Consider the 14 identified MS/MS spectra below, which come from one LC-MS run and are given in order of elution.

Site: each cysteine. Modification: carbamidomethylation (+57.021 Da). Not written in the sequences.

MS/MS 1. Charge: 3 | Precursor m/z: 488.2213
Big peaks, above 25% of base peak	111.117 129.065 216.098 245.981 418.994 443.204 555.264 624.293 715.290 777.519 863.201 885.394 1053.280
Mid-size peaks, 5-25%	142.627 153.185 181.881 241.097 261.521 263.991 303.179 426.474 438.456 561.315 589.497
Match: TNTNFGICHDAGR 0.90
Modifications: only the fixed ones; Calculated monoisotopic mass: 1461.6419 Da; Bond coverage: 5 of 12; Source protein: Colipase (CLPS, P04118); Position in protein: 97-109
Annotation:
mz,ion
715.290,y6
885.394,y8
216.098,b2
443.204,y8 2+
129.065,int AG
624.293,y11 2+
555.264,y5
303.179,y3

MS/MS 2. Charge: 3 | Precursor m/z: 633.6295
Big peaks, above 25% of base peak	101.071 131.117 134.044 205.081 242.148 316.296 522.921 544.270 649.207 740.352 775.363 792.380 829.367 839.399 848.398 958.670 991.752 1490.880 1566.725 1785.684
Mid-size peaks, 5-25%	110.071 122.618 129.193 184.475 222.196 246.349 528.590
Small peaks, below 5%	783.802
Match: LQDTEEKSRSFSASQAD 0.90
Modifications: none; Calculated monoisotopic mass: 1897.8654 Da; Bond coverage: 6 of 16; Source protein: Pro-glucagon (GCG, P01275); Position in protein: 23-39
Annotation:
mz,ion
1566.725,b14
134.044,y1
205.081,y2
775.363,b14-NH3 2+
242.148,b2
101.071,immonium Q
829.367,y15 2+
740.352,b13 2+
544.270,b9 2+

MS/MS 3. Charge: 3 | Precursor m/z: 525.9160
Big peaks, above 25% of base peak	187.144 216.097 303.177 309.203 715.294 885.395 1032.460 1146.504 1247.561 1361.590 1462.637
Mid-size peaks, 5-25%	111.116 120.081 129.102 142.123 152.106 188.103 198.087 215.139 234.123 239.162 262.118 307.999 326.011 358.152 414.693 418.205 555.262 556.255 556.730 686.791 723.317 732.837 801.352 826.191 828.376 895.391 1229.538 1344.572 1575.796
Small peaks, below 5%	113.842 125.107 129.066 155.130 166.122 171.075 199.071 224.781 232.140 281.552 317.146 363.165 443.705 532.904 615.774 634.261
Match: ITNTNFGICHDAGR 0.99
Modifications: only the fixed ones; Calculated monoisotopic mass: 1574.7260 Da; Bond coverage: 12 of 13; Source protein: Colipase (CLPS, P04118); Position in protein: 96-109
Annotation:
mz,ion
885.395,y8
715.294,y6
1032.460,y9
1146.504,y10
1247.561,y11
1361.590,y12
187.144,a2
1462.637,y13
216.097,int TN
303.177,y3
1344.572,y12-NH3
215.139,b2
555.262,y5
418.205,y4
1229.538,y11-H2O
828.376,y7
723.317,y13-NH3 2+
120.081,immonium F
358.152,y6 2+
234.123,int NF-CO
414.693,y7 2+
188.103,int TN-CO
198.087,int TN-H2O
262.118,int NF
363.165,int TNF
232.140,y2
615.774,y11-NH3 2+
317.146,int TNT
129.066,int AG

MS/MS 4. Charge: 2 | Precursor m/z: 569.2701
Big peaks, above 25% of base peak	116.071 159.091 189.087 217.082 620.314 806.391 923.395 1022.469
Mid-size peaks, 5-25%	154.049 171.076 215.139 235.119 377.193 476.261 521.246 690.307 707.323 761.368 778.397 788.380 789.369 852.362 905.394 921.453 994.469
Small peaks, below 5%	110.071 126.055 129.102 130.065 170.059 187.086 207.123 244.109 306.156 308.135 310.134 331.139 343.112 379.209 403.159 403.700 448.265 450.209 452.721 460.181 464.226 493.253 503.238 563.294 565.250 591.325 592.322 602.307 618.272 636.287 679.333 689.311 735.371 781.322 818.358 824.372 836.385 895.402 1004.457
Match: SEWGSPHAAVP 0.98
Modifications: none; Calculated monoisotopic mass: 1136.5251 Da; Bond coverage: 8 of 10; Source protein: Pancreatic polypeptide prohormone (PPY, P01298); Position in protein: 77-87
Annotation:
mz,ion
116.071,y1
159.091,immonium W
189.087,a2
923.395,b9
1022.469,b10
217.082,b2
476.261,int PHAAV
377.193,int PHAA
905.394,b9-H2O
852.362,b8
921.453,y9
235.119,int PH
994.469,a10
215.139,y2
895.402,a9
735.371,y8
1004.457,b10-H2O
306.156,int PHA
460.181,b4
824.372,a8
403.159,b3
244.109,int WG
207.123,int PH-CO
781.322,b7
110.071,immonium H
331.139,int WGS
591.325,y6
379.209,int HAAV

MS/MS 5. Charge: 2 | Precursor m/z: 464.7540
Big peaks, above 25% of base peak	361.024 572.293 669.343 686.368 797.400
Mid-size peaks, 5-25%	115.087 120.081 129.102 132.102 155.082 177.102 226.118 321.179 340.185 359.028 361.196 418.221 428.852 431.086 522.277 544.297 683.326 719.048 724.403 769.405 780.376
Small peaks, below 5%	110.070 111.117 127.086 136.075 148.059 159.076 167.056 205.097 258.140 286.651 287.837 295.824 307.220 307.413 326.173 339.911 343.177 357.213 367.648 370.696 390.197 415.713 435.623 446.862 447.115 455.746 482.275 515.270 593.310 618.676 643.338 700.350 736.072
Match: GFRGPGPQL 0.90
Modifications: none; Calculated monoisotopic mass: 927.4926 Da; Bond coverage: 7 of 8; Source protein: Chromogranin-A (CHGA, P10645); Position in protein: 382-390
Annotation:
mz,ion
572.293,b6
797.400,b8
669.343,b7
780.376,b8-NH3
120.081,immonium F
177.102,a2
132.102,y1
769.405,a8
340.185,y3-NH3
544.297,a6
226.118,int PQ
724.403,y7
361.196,b3
418.221,b4
155.082,int GP
326.173,b7-H2O 2+
515.270,b5
357.213,y3
205.097,b2
286.651,b6 2+
127.086,int GP-CO
390.197,b8-H2O 2+
258.140,b5 2+
455.746,precursor-H2O 2+

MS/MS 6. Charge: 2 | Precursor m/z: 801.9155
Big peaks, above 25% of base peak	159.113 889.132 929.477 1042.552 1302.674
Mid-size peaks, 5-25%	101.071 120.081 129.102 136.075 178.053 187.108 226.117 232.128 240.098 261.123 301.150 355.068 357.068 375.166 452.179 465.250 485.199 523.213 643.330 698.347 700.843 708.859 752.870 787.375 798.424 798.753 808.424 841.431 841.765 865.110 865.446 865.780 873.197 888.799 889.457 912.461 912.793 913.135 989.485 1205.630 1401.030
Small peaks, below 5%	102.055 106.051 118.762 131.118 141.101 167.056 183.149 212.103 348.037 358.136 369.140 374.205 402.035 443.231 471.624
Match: SVNPYLQGQRLDNV 0.90
Modifications: none; Calculated monoisotopic mass: 1601.8162 Da; Bond coverage: 6 of 13; Source protein: Neuroendocrine protein 7B2 (SCG5, P05408); Position in protein: 182-195
Annotation:
mz,ion
1302.674,y11
929.477,y8
159.113,a2
1042.552,y9
187.108,b2
912.461,y8-NH3
136.075,immonium Y
301.150,b3
465.250,y8 2+
1205.630,y10
261.123,int PY
375.166,int NPY
841.431,b8-H2O
643.330,y11-NH3 2+
232.128,y2
101.071,immonium Q
708.859,y12 2+
212.103,int NP
374.205,int PYL

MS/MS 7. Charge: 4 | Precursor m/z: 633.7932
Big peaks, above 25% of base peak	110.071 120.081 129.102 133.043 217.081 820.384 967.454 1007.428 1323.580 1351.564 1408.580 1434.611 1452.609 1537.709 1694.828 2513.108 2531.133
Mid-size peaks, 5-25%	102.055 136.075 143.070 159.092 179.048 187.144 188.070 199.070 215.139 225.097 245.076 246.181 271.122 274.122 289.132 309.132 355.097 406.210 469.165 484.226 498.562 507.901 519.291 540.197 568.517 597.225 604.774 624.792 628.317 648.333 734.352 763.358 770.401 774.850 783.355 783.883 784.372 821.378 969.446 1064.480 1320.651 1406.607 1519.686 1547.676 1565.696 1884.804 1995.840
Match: DESHAGCEKSLHTLFGDELCKV 0.99
Modifications: only the fixed ones; Calculated monoisotopic mass: 2531.1421 Da; Bond coverage: 14 of 21; Source protein: Albumin (ALB, P02769); Position in protein: 80-101
Annotation:
mz,ion
1434.611,b13-H2O
1452.609,b13
1351.564,b12
967.454,y8
120.081,immonium F
133.043,immonium C(cam)
110.071,immonium H
820.384,y7
1537.709,a14
1007.428,b18 2+
217.081,a2
1884.804,b17
289.132,int CK
245.076,b2
1995.840,b18-H2O
763.358,y6
246.181,y2
1565.696,b14
406.210,y3
102.055,immonium E
1547.676,b14-H2O
519.291,y4
734.352,y19 3+
187.144,int TL-CO
225.097,int SH
783.355,b14 2+
469.165,b4
648.333,y5
597.225,b6
215.139,int TL
484.226,y8 2+
540.197,b5
274.122,int LC

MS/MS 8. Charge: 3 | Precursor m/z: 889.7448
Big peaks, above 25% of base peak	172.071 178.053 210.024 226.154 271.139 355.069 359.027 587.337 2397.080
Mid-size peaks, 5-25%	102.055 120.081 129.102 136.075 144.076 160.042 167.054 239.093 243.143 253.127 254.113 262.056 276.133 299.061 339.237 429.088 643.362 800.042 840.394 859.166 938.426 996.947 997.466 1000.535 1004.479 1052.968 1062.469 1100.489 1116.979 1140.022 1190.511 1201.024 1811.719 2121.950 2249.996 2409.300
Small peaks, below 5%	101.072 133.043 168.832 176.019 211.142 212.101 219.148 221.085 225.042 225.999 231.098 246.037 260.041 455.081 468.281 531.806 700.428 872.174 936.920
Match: NGVFQECCQAEDKGACLLPKIET 0.90
Modifications: only the fixed ones; Calculated monoisotopic mass: 2666.2139 Da; Bond coverage: 5 of 22; Source protein: Albumin (ALB, P02769); Position in protein: 185-207
Annotation:
mz,ion
2397.080,y20
271.139,b3
587.337,y5
172.071,b2
226.154,int PK
2121.950,y18
2249.996,y19
120.081,immonium F
339.237,int LPK
1052.968,y18-NH3 2+
276.133,int FQ
243.143,a3
144.076,a2
254.113,b3-NH3
102.055,y1-H2O
253.127,b3-H2O
468.281,int PKIE
101.072,immonium Q
133.043,immonium C(cam)
231.098,y2-H2O
211.142,int LP

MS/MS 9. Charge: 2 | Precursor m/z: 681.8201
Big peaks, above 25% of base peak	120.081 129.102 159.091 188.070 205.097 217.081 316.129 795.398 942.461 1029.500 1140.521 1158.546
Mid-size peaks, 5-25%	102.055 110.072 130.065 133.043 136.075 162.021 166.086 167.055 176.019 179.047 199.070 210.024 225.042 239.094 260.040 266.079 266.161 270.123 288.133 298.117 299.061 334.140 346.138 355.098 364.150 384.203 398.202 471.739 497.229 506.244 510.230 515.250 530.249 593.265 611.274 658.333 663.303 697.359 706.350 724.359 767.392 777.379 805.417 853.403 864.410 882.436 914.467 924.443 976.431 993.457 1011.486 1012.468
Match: HKEDTLAFSEW 0.98
Modifications: none; Calculated monoisotopic mass: 1361.6252 Da; Bond coverage: 8 of 10; Source protein: Pancreatic polypeptide prohormone (PPY, P01298); Position in protein: 69-79
Annotation:
mz,ion
120.081,immonium F
205.097,y1
316.129,y2-H2O
795.398,b7
942.461,b8
1158.546,b10
1140.521,b10-H2O
159.091,immonium W
217.081,int DT
1029.500,b9
914.467,a8
110.072,immonium H
724.359,b6
924.443,b8-H2O
1011.486,b9-H2O
777.379,b7-H2O
102.055,immonium E
510.230,b4
706.350,b6-H2O
266.161,b2
334.140,y2
506.244,b9-H2O 2+
346.138,int FSE-H2O
515.250,b9 2+
471.739,b8 2+
1012.468,b9-NH3
611.274,b5
199.070,int DT-H2O
398.202,b7 2+
853.403,y7
364.150,int FSE
593.265,b5-H2O

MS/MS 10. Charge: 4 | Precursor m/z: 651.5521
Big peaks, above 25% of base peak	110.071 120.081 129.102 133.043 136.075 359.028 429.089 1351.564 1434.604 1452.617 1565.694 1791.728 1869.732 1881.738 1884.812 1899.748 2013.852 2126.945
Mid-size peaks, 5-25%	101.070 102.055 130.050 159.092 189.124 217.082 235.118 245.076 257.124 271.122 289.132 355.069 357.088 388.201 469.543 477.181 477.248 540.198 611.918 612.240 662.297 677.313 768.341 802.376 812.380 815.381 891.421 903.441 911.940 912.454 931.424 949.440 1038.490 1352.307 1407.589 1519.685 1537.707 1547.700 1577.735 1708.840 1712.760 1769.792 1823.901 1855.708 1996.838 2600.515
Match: DESHAGCEKSLHTLFGDELCKVA 0.99
Modifications: only the fixed ones; Calculated monoisotopic mass: 2602.1792 Da; Bond coverage: 11 of 22; Source protein: Albumin (ALB, P02769); Position in protein: 80-102
Annotation:
mz,ion
2013.852,b18
1884.812,b17
1434.604,b13-H2O
1452.617,b13
1351.564,b12
110.071,immonium H
1565.694,b14
2126.945,b19
133.043,immonium C(cam)
120.081,immonium F
102.055,immonium E
1547.700,b14-H2O
289.132,int CK
1038.490,y9
1537.707,a14
217.082,a2
891.421,y8
477.248,y4
1712.760,b15
245.076,b2
1769.792,b16
540.198,b5
189.124,y2
388.201,int CKV
1996.838,b18-NH3

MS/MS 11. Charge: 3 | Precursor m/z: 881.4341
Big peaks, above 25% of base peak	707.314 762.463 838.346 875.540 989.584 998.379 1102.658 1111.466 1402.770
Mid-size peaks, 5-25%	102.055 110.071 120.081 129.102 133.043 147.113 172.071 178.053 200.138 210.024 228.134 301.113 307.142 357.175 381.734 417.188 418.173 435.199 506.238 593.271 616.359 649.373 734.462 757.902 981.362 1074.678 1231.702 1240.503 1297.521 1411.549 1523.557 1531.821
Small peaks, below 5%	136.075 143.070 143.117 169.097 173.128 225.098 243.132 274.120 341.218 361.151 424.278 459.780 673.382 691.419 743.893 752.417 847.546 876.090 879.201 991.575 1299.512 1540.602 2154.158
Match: APGPRGIIINLENGELCMNSAQCK 0.99
Modifications: only the fixed ones; Calculated monoisotopic mass: 2641.2775 Da; Bond coverage: 18 of 23; Source protein: Colipase (CLPS, P04118); Position in protein: 18-41
Annotation:
mz,ion
989.584,b10
998.379,y8
1102.658,b11
838.346,y7
875.540,b9
762.463,b8
707.314,y6
1402.770,b14
1111.466,y9
1531.821,b15
1297.521,y11
1231.702,b12
593.271,y5
307.142,y2
228.134,int IN
129.102,y1-H2O
506.238,y4
1074.678,a11
757.902,b15-NH3 2+
1411.549,y12
301.113,int ENG
133.043,immonium C(cam)
417.188,y3-H2O
200.138,int IN-CO
435.199,y3
418.173,y3-NH3
102.055,immonium E
1240.503,y10
981.362,y8-NH3
649.373,b7
172.071,int NG
734.462,a8
381.734,b8 2+
1523.557,y13-NH3
147.113,y1
616.359,b12 2+
357.175,int NLE
673.382,b13 2+
847.546,a9
1540.602,y13
274.120,int LC
341.218,int IIN
169.097,b2
243.132,int LE

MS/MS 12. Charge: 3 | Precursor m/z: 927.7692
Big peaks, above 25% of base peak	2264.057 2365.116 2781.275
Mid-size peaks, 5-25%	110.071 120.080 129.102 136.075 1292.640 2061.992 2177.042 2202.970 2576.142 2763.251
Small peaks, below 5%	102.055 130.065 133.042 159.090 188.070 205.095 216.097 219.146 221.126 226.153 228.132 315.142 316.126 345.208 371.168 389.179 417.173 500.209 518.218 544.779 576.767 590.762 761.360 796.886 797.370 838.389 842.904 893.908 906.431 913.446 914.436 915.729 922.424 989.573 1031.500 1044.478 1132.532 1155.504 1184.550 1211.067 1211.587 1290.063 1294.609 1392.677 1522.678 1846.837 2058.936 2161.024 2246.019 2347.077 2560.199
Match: [Gln->pyro-Glu]-QGTFTSDYSKYLDSRRAQDFVQW 0.90
Modifications: cyclisation to pyroglutamate on the N-terminus; Calculated monoisotopic mass: 2780.2831 Da; Bond coverage: 8 of 22
Annotation:
mz,ion
2781.275,precursor
2264.057,y18
2365.116,y19
120.080,immonium F
2061.992,y16
1292.640,y10
2177.042,y17
2202.970,b19
136.075,immonium Y
2246.019,y18-H2O
389.179,a4
2347.077,y19-H2O
518.218,b5
159.090,immonium W
1044.478,b18 2+
315.142,y2-H2O
205.095,y1
500.209,b5-H2O
1132.532,y18 2+
417.173,b4
1031.500,y16 2+
316.126,y2-NH3
228.132,int VQ

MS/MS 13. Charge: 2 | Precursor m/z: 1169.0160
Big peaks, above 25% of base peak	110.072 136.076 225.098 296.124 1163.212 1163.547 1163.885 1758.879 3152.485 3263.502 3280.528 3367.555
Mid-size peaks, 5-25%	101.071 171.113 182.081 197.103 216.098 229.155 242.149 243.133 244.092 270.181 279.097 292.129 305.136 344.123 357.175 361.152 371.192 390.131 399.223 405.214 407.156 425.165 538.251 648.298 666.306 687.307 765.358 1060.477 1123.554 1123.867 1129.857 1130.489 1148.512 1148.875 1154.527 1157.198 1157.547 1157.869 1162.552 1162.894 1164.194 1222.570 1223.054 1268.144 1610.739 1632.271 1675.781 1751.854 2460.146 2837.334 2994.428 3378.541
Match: GIVEQCCTSICSLYQLENY 0.90
Modifications: only the fixed ones; Calculated monoisotopic mass: 2336.0123 Da; Bond coverage: 10 of 18; Source protein: Insulin (INS, P01308); Position in protein: 90-108
Annotation:
mz,ion
136.076,immonium Y
296.124,y2
1148.512,b10
182.081,y1
279.097,y2-NH3
270.181,b3
407.156,y3-H2O
171.113,b2
648.298,y5-H2O
666.306,y5
399.223,b4
1130.489,b10-H2O
538.251,y4
425.165,y3
687.307,b6
101.071,immonium Q

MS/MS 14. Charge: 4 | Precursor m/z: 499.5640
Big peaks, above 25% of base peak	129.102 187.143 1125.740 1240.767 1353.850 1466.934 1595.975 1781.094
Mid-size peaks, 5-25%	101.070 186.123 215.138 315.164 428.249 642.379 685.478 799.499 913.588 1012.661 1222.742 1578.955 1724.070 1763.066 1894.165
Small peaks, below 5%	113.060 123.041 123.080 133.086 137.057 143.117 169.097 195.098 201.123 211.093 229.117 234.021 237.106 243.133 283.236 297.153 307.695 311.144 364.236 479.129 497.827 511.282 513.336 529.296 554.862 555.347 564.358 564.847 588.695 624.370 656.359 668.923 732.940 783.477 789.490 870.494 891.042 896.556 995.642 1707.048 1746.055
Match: TIGKEIIDLVLDRIRKL 0.99
Modifications: none; Calculated monoisotopic mass: 1994.2252 Da; Bond coverage: 11 of 16
Annotation:
mz,ion
1240.767,y10
1595.975,y13
1781.094,y15
187.143,a2
1353.850,y11
1125.740,y9
1466.934,y12
1012.661,y8
1894.165,y16
186.123,int GK
1578.955,y13-NH3
642.379,b6
685.478,y5
215.138,b2
1724.070,y14
913.588,y7
315.164,int GKE
1763.066,y15-H2O
428.249,int IGKE
789.490,y13-H2O 2+
1707.048,y14-NH3
297.153,int GKE-H2O
891.042,y15 2+
229.117,int ID
870.494,b8
201.123,int ID-CO
896.556,y7-NH3
529.296,b5
497.827,y8-H2O 2+
243.133,int EI
783.477,y6-NH3
511.282,b5-H2O
624.370,b6-H2O
554.862,y9-NH3 2+

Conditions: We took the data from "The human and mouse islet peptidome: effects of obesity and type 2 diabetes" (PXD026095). The study's record names Homo sapiens and Mus musculus. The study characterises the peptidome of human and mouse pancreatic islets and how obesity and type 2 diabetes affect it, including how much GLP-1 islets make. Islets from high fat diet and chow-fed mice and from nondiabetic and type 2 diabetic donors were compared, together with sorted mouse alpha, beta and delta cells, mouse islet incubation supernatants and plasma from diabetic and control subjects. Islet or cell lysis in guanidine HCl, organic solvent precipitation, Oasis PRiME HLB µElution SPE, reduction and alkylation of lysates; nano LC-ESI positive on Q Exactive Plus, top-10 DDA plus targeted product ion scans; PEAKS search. The peptides were analyzed without enzymatic digestion.